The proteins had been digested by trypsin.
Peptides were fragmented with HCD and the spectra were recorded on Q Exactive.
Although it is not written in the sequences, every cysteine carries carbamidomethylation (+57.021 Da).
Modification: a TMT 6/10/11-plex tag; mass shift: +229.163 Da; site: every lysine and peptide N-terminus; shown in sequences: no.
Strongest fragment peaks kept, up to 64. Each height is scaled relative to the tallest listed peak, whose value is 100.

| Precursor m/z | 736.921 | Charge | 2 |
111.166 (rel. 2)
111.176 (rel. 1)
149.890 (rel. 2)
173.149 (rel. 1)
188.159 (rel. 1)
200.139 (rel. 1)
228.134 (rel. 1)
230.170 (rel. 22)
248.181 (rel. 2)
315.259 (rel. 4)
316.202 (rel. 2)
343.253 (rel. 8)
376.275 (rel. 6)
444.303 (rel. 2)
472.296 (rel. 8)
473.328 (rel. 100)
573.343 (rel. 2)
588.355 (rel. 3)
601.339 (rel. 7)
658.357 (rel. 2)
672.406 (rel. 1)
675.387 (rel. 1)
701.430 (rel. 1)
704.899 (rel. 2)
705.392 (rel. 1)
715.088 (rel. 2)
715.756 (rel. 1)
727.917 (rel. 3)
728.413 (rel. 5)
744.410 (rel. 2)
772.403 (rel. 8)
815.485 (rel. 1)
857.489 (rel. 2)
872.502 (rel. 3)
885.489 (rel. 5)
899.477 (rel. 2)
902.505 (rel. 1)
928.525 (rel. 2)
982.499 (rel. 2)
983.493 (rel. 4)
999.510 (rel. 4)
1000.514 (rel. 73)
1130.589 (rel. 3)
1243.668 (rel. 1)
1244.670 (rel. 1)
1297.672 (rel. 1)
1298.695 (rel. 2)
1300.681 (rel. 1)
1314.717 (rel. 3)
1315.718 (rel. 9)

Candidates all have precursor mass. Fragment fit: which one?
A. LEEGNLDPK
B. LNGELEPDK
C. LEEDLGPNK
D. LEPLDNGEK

Which one? A, LEEGNLDPK.

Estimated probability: 0.99
Fragment assignments: int. NL-CO 200.139; int. NL 228.134; intact tag 230.170; a1 315.259; b1 343.253; y1 376.275; a2 444.303; b2 472.296; y2 473.328; a3 573.343; y3 588.355; b3 601.339; b4 658.357; parent-H2O²⁺ 727.917; parent-NH3²⁺ 728.413; a5 744.410; b5 772.403; y5 815.485; a6 857.489; y6 872.502; b6 885.489; b7-H2O 982.499; b7-NH3 983.493; b7 1000.514; y8 1130.589